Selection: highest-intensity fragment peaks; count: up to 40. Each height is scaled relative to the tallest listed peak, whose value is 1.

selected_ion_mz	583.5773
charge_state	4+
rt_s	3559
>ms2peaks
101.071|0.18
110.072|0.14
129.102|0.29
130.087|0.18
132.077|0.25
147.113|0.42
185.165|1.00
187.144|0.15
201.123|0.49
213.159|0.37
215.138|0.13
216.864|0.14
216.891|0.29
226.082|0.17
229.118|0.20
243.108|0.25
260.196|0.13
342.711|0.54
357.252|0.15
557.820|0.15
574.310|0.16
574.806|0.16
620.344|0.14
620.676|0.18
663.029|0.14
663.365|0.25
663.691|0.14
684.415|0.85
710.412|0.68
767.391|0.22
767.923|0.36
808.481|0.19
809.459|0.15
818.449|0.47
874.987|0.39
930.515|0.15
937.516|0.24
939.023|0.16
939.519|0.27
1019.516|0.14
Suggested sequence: VLNQQLTN(+0.98)HIRDTLPGLRNK [0.90]
Modified residues: deamidation on N8; Chemical formula: C100H171N33O31; Calculated monoisotopic mass: 2330.2819 Da; Intensity explained: 63%; Cleavages seen: 8 of 19; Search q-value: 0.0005; Organism: Mus musculus; Precursor neutral mass: 2330.280 Da
Interpreted peaks:
mz,ion
147.113,y1
684.415,y6
342.711,y6++
710.412,y12++
767.923,y13++
818.449,y14++
874.987,y15++
939.023,y16++
213.159,b2
129.102,y1-H2O
130.087,y1-NH3
930.515,y16-NH3++
185.165,a2
187.144,LT-CO internal
215.138,LT internal
243.108,NQ internal
101.071,immonium Q
110.072,immonium H
939.519,y16++ iso1

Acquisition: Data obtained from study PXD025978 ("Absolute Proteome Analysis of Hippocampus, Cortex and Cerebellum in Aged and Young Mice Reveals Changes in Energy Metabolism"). Material from Mus musculus was analysed. Label-free total protein approach proteomics comparing young (1 month) and aged (22 month) mouse brains. Hippocampus, frontal cortex and cerebellum from five animals per age group were analysed to assess age-related changes in energy metabolism and neurotransmission proteins. Experimental condition: strain: C57BL/10J; extract: SDS lysate, MED FASP LysC and trypsin digest. Enzyme used for proteolysis: trypsin. Instrument = Q Exactive HF; fragmentation = HCD.